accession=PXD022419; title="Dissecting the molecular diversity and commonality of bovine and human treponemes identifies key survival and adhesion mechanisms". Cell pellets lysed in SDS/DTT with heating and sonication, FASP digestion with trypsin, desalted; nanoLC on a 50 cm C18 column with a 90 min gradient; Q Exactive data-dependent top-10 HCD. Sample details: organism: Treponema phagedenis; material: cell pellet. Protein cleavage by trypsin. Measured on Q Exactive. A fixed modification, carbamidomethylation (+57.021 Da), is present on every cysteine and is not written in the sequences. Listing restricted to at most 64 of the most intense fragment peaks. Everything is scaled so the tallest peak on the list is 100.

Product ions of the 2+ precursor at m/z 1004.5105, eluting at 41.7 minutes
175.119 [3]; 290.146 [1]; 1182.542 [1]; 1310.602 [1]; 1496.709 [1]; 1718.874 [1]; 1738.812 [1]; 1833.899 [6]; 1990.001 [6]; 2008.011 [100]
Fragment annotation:
| m/z | ion |
|---|---|
| 175.119 | y1 +R |
| 290.146 | y2 +D |
| 1182.542 | y11 |
| 1310.602 | y12 +Q |
| 1496.709 | y14 +SV |
| 1738.812 | y16 +EL |
| 1718.874 | b16 |
| 1833.899 | b17 +D |
| 2008.011 | prec |
Assignment: IRELSVQSANGIYSAEDR
P(correct): 90%
Modified residues: none
Formula: C84H138N26O31
Bond coverage: 6 of 17
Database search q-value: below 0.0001
Neutral mass: 2007.006 Da